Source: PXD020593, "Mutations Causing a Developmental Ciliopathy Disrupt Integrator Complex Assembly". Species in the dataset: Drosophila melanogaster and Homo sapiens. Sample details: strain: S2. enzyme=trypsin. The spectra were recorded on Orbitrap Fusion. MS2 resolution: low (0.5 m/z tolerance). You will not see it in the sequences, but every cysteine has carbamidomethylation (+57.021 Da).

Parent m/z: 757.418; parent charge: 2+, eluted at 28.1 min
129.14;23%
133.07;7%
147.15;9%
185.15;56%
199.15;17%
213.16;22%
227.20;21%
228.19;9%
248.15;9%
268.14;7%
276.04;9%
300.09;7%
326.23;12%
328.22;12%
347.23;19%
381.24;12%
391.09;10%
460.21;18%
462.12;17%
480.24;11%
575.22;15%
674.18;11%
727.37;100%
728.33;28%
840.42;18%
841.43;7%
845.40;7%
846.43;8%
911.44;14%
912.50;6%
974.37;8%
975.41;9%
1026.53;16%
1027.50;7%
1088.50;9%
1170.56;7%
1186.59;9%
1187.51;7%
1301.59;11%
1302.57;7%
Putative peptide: VIDCDALPGILVTK (0.99)
PTMs: only the fixed ones
Chemical formula: C67H116N16O21S
Matched intensity: 67%
Bonds covered: 10 of 13
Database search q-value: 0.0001
Source protein: IP09819p (Dmel\CG15602, Q4QQ70)
Protein positions: 67-80
Protein's organism: Drosophila melanogaster
Neutral mass: 1512.821 Da
Marked peaks: 147.15 is y1, 185.15 is a2, 213.16 is b2, 248.15 is y2, 300.09 is a3, 328.22 is b3, 347.23 is y3, 460.21 is y4, 575.22 is a5, 674.18 is b6, 727.37 is y7, 728.33 is y7 13C, 840.42 is y8, 841.43 is y8 13C, 911.44 is y9, 912.50 is y9 13C, 1026.53 is y10, 1027.50 is y10 13C, 1186.59 is y11, 1187.51 is y11 13C, 1301.59 is y12, 1302.57 is y12 13C